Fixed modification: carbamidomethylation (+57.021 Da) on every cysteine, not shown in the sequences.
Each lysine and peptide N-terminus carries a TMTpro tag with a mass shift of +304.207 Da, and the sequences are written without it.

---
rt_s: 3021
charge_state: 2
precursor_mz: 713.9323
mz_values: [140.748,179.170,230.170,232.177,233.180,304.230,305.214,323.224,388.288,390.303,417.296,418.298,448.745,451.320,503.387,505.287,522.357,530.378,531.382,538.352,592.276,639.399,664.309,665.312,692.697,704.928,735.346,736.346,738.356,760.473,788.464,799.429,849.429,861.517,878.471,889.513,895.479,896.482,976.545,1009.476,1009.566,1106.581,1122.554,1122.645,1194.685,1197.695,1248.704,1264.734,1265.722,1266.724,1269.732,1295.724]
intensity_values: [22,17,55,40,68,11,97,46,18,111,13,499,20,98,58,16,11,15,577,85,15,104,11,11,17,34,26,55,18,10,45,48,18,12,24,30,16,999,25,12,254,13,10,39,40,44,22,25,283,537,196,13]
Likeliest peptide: LLPCTSK (confidence 0.99)
Mods: only the fixed ones; Formula: C51[13C]14H113N11[15N]4O17S; Calculated monoisotopic mass: 1425.8511 Da; Precursor error: -0.7 ppm; Bond coverage: 6 of 6; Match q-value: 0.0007; Protein's organism: Mus musculus; Precursor neutral mass: 1425.850 Da
Fragment matches:
305.214	intact tag
390.303	a1
418.298	b1
448.745	y5(2+)
451.320	y1
503.387	a2
505.287	y6(2+)
531.382	b2
538.352	y2
639.399	y3
704.928	parent-H2O(2+)
760.473	a4
788.464	b4
799.429	y4
861.517	a5
878.471	y5-H2O
889.513	b5
896.482	y5
976.545	b6
1009.566	y6

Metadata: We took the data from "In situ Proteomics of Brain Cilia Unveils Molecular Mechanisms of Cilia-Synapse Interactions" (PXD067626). This one is from Mus musculus. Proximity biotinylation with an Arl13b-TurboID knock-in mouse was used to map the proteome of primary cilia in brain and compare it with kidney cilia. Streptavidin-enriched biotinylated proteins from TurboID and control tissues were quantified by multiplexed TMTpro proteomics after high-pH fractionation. Conditions of this sample: extract: streptavidin-enriched biotinylated proteins; fraction: fraction 10. Peptides were generated by digestion with trypsin. Note that fragmentation was by HCD.